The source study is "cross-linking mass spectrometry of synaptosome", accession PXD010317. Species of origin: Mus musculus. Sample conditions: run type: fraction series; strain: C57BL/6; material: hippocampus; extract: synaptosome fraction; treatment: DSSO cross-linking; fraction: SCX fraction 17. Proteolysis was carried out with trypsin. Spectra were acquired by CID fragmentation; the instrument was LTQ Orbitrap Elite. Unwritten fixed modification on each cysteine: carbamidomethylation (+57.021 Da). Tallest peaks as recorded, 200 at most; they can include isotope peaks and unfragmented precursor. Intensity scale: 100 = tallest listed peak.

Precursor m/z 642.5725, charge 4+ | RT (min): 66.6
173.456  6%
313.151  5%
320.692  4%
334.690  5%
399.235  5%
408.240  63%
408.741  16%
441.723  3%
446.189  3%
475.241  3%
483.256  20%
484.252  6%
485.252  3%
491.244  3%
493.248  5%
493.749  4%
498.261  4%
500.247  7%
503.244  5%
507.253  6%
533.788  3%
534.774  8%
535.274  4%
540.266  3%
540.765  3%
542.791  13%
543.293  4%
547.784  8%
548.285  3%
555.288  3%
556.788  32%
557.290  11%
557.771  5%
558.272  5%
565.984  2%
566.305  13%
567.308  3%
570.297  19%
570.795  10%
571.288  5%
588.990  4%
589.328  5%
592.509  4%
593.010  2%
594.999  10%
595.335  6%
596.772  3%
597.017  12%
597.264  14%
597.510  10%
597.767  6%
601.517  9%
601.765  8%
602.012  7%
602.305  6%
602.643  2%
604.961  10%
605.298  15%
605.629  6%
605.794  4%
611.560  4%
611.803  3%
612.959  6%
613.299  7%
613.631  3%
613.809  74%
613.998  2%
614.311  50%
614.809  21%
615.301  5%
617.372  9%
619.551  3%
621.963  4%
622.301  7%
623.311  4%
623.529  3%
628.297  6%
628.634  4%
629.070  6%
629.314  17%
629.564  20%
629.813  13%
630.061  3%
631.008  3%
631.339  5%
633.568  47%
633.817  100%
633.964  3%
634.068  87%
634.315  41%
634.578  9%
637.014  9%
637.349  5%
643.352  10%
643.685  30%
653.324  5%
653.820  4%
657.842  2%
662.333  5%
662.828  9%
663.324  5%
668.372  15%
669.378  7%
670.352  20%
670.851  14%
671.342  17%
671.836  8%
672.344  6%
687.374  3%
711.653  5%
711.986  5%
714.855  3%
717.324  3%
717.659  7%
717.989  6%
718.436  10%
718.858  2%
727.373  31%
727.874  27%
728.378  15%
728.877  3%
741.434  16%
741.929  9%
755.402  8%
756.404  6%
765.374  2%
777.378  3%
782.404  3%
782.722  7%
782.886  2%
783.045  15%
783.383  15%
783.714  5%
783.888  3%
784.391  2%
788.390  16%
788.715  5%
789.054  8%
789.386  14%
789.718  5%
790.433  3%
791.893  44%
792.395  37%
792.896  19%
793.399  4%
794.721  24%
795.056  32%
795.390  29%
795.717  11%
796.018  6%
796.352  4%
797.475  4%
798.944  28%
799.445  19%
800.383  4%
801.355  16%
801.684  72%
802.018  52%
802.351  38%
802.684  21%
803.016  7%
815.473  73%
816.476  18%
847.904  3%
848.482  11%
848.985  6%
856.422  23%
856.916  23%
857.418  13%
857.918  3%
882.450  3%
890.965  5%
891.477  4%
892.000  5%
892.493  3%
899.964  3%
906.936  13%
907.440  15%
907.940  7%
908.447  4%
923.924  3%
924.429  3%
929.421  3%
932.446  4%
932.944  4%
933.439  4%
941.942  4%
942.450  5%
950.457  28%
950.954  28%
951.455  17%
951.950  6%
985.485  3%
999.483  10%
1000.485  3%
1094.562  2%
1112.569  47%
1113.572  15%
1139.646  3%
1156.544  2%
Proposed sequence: GKPSQGLSTEENLSASVTSQPGHQK
Certainty: 99%
Competing matches: none found
Molecular formula: C106H175N33O41
Error: -0.6 ppm
Bond coverage: 14 of 24
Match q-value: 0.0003
Protein: Transmembrane anterior posterior transformation protein 1 (Tapt1, Q4VBD2)
Location: 484-508
Neutral mass: 2566.261 Da
Explained peaks: 313.15 = int. PSQ, 334.69 = b7++, 441.72 = y8++, 483.26 = int. PSQGL, 484.25 = b10-H2O++, 493.25 = b10++, 493.75 = b10++ isotope, 498.26 = b5+, 534.77 = y10++, 535.27 = y10++ isotope, 555.29 = b6+, 557.77 = b11++, 558.27 = b11++ isotope, 566.31 = y5+, 567.31 = y5+ isotope, 570.30 = y11++, 570.80 = y11++ isotope, 604.96 = y17+++, 605.30 = y12-NH3++, 605.79 = y12-NH3++ isotope, 613.81 = y12++, 614.31 = y12++ isotope, 614.81 = y12++ 2nd isotope, 633.96 = y18+++, 662.33 = b13-H2O++, 662.83 = b13-NH3++, 663.32 = b13-NH3++ isotope, 668.37 = b7+, 669.38 = b7+ isotope, 670.35 = y13++, 670.85 = y13++ isotope, 671.34 = b13++, 714.86 = b14++, 718.86 = y14-NH3++, 727.37 = y14++, 727.87 = y14++ isotope, 728.38 = y14++ 2nd isotope, 728.88 = y14++ 3rd isotope, 755.40 = b8+, 756.40 = b8+ isotope, 782.89 = y15-H2O++, 791.89 = y15++, 792.40 = y15++ isotope, 792.90 = y15++ 2nd isotope, 793.40 = y15++ 3rd isotope, 794.72 = y23+++, 795.06 = y23+++ isotope, 795.39 = y23+++ 2nd isotope, 847.90 = y16-NH3++, 856.42 = y16++, 856.92 = y16++ isotope, 857.42 = y16++ 2nd isotope, 857.92 = y16++ 3rd isotope, 882.45 = y8+, 906.94 = y17++, 907.44 = y17++ isotope, 907.94 = y17++ 2nd isotope, 908.45 = y17++ 3rd isotope, 941.94 = y18-NH3++, 942.45 = y18-NH3++ isotope, 950.46 = y18++, 950.95 = y18++ isotope, 951.46 = y18++ 2nd isotope, 951.95 = y18++ 3rd isotope, 985.49 = b10+